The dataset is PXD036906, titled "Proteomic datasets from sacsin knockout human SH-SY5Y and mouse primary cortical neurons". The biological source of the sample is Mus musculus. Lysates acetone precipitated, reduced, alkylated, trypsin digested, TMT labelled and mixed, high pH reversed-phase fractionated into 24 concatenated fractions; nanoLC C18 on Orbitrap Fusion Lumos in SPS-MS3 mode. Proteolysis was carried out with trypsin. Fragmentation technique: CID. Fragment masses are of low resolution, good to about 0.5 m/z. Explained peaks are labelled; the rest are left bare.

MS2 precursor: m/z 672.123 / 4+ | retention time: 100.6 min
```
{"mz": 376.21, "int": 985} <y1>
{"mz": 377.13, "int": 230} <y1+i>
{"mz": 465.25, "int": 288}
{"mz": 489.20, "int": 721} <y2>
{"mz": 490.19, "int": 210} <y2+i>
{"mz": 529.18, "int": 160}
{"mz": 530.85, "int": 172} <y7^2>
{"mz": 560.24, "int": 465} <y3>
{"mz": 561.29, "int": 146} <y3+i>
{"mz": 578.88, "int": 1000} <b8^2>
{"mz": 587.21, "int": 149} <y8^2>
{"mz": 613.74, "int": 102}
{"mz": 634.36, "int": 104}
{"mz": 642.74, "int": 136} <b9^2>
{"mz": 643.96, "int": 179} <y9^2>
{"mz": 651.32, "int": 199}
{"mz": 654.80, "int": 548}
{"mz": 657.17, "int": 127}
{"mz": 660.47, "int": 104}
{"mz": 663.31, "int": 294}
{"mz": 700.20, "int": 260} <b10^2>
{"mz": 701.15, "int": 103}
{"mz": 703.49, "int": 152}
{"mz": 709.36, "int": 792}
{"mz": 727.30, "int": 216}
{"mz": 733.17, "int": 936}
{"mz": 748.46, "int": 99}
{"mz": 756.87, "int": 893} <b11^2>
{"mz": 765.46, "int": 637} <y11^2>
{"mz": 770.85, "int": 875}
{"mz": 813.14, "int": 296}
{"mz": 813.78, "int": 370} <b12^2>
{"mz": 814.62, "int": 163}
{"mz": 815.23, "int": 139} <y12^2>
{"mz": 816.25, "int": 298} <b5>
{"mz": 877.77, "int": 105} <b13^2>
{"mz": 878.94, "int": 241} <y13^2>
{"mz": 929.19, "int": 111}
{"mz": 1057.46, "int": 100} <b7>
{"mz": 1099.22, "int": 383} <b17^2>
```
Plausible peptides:
1. [TMT6plex]-EESLQIQVQDILEQNEALK[TMT6plex] (secure)
Modifications: a TMT 6/10/11-plex tag on the N-terminus and a TMT 6/10/11-plex tag on K19
Elemental formula: C111[13C]8H199N27[15N]2O40
Monoisotopic mass: 2684.4638 Da
Explained intensity: 58%
Bond coverage: 12 of 18
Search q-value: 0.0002
Taxon: Mus musculus
Residues the ladder does not order: E1-Q5, Q14-E16